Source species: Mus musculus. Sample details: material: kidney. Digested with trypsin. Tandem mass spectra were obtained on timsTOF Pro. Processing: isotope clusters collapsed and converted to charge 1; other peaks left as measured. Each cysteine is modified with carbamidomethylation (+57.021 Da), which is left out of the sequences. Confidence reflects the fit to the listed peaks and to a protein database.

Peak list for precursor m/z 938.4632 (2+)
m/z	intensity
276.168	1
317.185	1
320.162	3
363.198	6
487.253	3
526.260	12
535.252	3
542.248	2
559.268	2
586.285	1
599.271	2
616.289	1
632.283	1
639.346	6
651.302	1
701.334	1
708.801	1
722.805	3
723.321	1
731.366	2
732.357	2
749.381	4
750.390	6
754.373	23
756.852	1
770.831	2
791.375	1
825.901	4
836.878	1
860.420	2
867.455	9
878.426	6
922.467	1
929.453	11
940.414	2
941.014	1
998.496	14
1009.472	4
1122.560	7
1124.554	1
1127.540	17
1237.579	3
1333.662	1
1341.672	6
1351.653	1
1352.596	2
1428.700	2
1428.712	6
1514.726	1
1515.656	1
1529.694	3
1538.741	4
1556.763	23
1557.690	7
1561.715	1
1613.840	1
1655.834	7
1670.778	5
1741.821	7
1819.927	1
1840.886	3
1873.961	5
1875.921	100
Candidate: GYVQSK[+86.0368]EMIDIYSTR
Certainty: 90%
PTMs: hydroxyisobutyrylation on K6
Elemental formula: C82H130N20O28S
Calculated mass: 1874.9084 Da
Backbone bonds with an ion: 12 of 14
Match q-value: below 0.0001
Species: Mus musculus
Precursor neutral mass: 1874.912 Da
Peak assignments:
y2 276.168
y3 363.198
y4 526.260
y5 639.346
y6 754.373
y7 867.455
y8 998.496
y9 1127.540
y10 1341.672
y11 1428.700
y12 1556.763
y13 1655.834
b3 320.162
b5 535.252
b6 749.381
b7 878.426
b8 1009.472
b9 1122.560
b10 1237.579
y12-H2O 1538.741
b6-H2O 731.366
b6-NH3 732.357
b7-H2O 860.420
prec-H2O++ 929.453
prec 1875.921